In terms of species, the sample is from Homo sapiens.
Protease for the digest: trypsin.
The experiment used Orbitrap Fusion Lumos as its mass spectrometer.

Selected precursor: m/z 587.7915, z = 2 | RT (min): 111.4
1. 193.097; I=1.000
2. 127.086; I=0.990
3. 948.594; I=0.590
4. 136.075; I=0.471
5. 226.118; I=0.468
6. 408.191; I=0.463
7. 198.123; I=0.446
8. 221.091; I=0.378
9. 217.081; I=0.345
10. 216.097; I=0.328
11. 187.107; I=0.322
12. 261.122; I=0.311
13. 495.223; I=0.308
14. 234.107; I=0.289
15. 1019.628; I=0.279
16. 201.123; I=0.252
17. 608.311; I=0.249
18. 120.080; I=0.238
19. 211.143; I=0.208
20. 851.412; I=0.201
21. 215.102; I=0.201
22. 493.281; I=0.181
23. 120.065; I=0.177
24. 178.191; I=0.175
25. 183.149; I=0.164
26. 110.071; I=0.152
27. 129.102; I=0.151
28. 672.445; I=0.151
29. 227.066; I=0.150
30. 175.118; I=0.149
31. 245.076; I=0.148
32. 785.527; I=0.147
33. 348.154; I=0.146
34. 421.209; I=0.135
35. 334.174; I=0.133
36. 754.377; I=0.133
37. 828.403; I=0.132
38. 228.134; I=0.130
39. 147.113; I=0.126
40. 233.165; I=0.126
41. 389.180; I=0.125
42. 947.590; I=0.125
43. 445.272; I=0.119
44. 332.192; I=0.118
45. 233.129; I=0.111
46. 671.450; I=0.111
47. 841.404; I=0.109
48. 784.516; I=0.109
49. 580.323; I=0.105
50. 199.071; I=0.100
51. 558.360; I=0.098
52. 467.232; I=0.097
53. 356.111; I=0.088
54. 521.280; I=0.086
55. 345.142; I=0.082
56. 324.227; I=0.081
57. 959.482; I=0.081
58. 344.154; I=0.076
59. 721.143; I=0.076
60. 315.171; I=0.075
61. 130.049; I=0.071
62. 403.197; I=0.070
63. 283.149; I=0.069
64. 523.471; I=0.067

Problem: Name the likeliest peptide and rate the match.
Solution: GYISPYFINT (confidence 0.99)

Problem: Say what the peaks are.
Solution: 120.065 is y1, 120.080 is immonium F, 136.075 is immonium Y, 193.097 is a2, 216.097 is y2-H2O, 217.081 is y2-NH3, 221.091 is b2, 234.107 is y2, 334.174 is b3, 348.154 is internal SPY, 403.197 is b4-H2O, 408.191 is internal PYF, 421.209 is b4, 495.223 is internal SPYF, 754.377 is y6, 841.404 is y7

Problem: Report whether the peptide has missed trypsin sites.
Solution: No site was missed.